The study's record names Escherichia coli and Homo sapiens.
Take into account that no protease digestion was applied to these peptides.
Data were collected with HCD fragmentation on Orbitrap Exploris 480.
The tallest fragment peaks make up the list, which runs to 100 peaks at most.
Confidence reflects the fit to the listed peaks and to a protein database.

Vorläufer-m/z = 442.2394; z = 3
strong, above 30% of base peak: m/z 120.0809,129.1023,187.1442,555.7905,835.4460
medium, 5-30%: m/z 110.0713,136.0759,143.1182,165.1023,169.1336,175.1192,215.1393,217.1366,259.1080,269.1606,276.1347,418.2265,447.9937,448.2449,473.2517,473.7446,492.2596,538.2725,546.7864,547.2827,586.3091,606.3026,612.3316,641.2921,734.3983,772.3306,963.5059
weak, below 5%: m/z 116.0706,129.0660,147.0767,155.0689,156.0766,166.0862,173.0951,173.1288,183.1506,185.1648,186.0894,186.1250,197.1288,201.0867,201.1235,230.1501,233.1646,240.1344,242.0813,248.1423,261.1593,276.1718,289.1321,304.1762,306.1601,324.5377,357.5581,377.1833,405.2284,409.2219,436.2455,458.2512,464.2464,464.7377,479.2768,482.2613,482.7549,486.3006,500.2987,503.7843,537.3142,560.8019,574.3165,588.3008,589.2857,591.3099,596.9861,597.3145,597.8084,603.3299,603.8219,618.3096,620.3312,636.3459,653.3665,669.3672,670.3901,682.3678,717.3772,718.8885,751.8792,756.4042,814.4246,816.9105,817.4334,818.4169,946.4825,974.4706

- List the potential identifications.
  TLFQTKNSVMR (confidence 0.99)

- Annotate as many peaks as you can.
  120.08 [imm. F], 175.12 [y1+], 187.14 [a2+], 197.13 [b2-H2O+], 215.14 [b2+], 230.15 [int. TK], 233.16 [int. LF-CO], 261.16 [int. LF], 276.13 [int. FQ], 289.13 [y2-NH3+], 306.16 [y2+], 377.18 [int. FQT], 405.23 [y3+], 409.22 [y7-H2O++], 418.23 [y7++], 473.25 [y8-H2O++], 473.74 [y8-NH3++], 482.26 [y8++], 492.26 [y4+], 546.79 [y9-H2O++], 547.28 [y9-NH3++], 555.79 [y9++], 591.31 [b5+], 603.33 [y10-H2O++], 603.82 [y10-NH3++], 606.30 [y5+], 612.33 [y10++], 717.38 [y6-NH3+], 734.40 [y6+], 817.43 [y7-H2O+], 818.42 [y7-NH3+], 835.45 [y7+], 946.48 [y8-NH3+], 963.51 [y8+]

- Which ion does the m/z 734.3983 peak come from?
  For m/z 734.3983, the assignment is y6+: the last 6 residues (KNSVMR), charge 1+.

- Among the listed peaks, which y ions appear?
  y1, y2, y3, y4, y5, y6, y7, y8, y9 and y10.

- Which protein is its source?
  CTP synthase 1 (CTPS1, P17812, Homo sapiens), residues 455 to 465.